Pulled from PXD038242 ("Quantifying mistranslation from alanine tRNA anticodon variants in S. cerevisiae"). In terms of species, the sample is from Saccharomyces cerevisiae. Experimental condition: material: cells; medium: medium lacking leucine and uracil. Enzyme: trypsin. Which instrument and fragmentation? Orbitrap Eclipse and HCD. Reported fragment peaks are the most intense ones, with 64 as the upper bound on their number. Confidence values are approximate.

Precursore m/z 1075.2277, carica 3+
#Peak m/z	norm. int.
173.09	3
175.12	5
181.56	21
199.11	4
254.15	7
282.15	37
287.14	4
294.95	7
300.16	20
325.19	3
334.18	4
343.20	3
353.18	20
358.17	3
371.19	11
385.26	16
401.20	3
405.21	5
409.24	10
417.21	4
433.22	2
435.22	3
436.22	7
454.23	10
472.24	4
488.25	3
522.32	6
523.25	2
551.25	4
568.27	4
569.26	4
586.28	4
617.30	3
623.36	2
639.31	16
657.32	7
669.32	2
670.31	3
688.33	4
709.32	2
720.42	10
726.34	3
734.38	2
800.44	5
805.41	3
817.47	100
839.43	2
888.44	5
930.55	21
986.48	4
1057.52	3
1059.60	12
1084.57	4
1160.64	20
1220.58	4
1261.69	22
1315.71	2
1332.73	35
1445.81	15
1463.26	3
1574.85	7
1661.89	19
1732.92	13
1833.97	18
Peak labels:
- 175.12: y1 +R
- 385.26: y3 +PI
- 522.32: y4 +H
- 623.36: y5 +T
- 720.42: y6 +P
- 817.47: y7 +P
- 409.24: y7²⁺
- 930.55: y8 +L
- 1059.60: y9 +E
- 1160.64: y10 +T
- 1261.69: y11 +T
- 1332.73: y12 +A
- 1445.81: y13 +I
- 1574.85: y14 +E
- 1661.89: y15 +S
- 1732.92: y16 +A
- 1833.97: y17 +T
- 300.16: b2 +EK[Acetyl]
- 371.19: b3 +A
- 472.24: b4 +T
- 586.28: b5 +N
- 657.32: b6 +A
- 986.48: b9 +SLE
- 1057.52: b10 +A
- 1220.58: b11 +Y
- 800.44: y7-NH3
- 1315.71: y12-NH3
- 282.15: b2-H2O
- 353.18: b3-H2O
- 454.23: b4-H2O
- 568.27: b5-H2O
- 569.26: b5-NH3
- 639.31: b6-H2O
- 726.34: b7-H2O
- 839.43: b8-H2O
- 343.20: a3
- 173.09: int. AT
- 199.11: int. PT
- 287.14: int. ATN
- 334.18: int. YK[Acetyl]
- 358.17: int. ATNA
- 401.20: int. ASLE
- 405.21: int. AYK[Acetyl]
- 417.21: int. YK[Acetyl]T-H2O
- 433.22: int. PPTH
- 435.22: int. YK[Acetyl]T
ID: EK[Acetyl]ATNASLEAYK[Acetyl]TASEIATTELPPTHPIR
Probability: 90%
Elemental formula: C141H227N37O49; Precursor error: +6.3 ppm; Intensity explained: 86%; Bond coverage: 24 of 28; Measured neutral mass: 3222.661 Da